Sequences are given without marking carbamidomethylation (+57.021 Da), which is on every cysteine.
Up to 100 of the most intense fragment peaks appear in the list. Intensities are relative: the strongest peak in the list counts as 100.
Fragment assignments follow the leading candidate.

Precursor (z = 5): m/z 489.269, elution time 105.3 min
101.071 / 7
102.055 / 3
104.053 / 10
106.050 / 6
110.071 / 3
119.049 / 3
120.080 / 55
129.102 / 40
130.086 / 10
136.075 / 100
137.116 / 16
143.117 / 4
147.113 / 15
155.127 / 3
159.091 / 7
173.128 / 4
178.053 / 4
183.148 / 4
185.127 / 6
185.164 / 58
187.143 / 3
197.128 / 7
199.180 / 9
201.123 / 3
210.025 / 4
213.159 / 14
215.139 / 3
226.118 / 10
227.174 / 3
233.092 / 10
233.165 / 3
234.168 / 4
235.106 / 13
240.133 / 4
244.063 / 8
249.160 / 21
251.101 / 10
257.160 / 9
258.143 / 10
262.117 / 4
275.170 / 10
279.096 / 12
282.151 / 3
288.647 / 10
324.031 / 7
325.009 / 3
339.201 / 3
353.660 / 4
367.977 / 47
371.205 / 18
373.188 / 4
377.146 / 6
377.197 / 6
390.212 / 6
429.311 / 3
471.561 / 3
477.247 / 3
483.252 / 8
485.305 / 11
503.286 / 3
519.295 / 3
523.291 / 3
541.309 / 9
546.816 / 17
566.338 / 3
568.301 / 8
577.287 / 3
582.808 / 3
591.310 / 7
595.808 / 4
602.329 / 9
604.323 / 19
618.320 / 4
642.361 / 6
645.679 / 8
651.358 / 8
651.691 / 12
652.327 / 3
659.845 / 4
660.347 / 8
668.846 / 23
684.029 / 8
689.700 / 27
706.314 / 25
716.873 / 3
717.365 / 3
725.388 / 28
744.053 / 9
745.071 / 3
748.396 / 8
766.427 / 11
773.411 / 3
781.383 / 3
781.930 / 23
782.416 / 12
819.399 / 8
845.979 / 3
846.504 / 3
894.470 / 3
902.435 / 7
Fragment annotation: y1 +K (147.113) | y2 +Q (275.170) | y4 +PL (485.305) | y7 +HGS (766.427) | y10^2 +GRI (546.816) | y11^2 +N(deam) (604.323) | y12^2 +E (668.846) | y13^2 +L (725.388) | y14^2 +I (781.930) | y15^2 +K (845.979) | y16^3 +N (602.329) | y17^3 +F (651.358) | y18^3 +D (689.700) | y19^3 +Y (744.053) | b2 +VL (213.159) | b13^2 (782.416) | y1-H2O (129.102) | y1-NH3 (130.086) | y2-H2O (257.160) | y2-NH3 (258.143) | y7-H2O (748.396) | y11-NH3^2 (595.808) | y12-H2O^2 (659.845) | y13-NH3^2 (716.873) | b13-H2O^2 (773.411) | a2 (185.164) | internal IL-CO (199.180) | internal IL (227.174) | internal YD-CO (251.101) | internal FN (262.117) | internal YD (279.096) | internal PLQ (339.201) | internal DFN (377.146) | internal FNK (390.212) | imm Q (101.071) | imm E (102.055) | imm H (110.071) | imm F (120.080) | imm Y (136.075) | y17^3 isotope (651.691)
Proposed peptides:
  VLYDFNKILEN(deam)GRIHGSPLQK - very strong
Chemical formula: C111H176N30O32 | Bonds covered: 15 of 20 | Taxon: Homo sapiens

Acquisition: Origin (species): Homo sapiens. Sample details: material: UPS1 protein standard spike-in; dose: 600 fmol UPS1; method: Q Exactive shotgun LC-MS/MS. Enzymatic digestion was performed using trypsin. Ions fragmented via HCD.